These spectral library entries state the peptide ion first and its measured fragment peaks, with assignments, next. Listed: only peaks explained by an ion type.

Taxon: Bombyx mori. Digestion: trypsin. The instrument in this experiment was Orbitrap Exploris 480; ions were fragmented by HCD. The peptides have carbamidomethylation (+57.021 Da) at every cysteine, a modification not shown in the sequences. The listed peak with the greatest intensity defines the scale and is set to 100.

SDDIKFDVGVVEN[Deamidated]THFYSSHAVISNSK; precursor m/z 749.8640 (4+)
[
216.135: 9 (y2-H2O)
229.118: 10 (int. DI)
234.146: 31 (y2)
239.114: 11 (int. TH)
263.103: 15 (int. FD)
283.145: 9 (int. FY-CO)
311.139: 13 (int. FY)
318.094: 100 (b3)
344.147: 10 (int. DDI)
348.189: 16 (y3)
371.193: 9 (int. DVGV)
403.183: 20 (a4)
418.193: 9 (y4-NH3)
419.191: 10 (int. FDVG)
428.239: 15 (y8 2+)
431.179: 15 (b4)
435.220: 47 (y4)
548.304: 48 (y5)
640.975: 13 (y17 3+)
647.374: 46 (y6)
670.338: 16 (y12 2+)
706.340: 12 (b6)
718.410: 47 (y7)
738.868: 15 (y13 2+)
739.367: 17 (y13 2+ M+1)
789.390: 13 (y14 2+)
821.372: 26 (b7)
846.904: 13 (y15 2+)
902.427: 14 (b8-H2O)
911.426: 27 (y16 2+)
920.436: 11 (b8)
960.960: 27 (y17 2+)
961.463: 35 (y17 2+ M+1)
977.460: 49 (b9)
1010.491: 10 (y18 2+)
1029.532: 16 (y10)
1039.006: 12 (y19 2+)
1076.529: 30 (b10)
1088.548: 9 (y20 2+)
1158.562: 14 (b11-NH3)
1159.567: 15 (b11-NH3 M+1)
1192.600: 22 (y11)
1339.670: 15 (y12)
]
Estimated confidence: 99%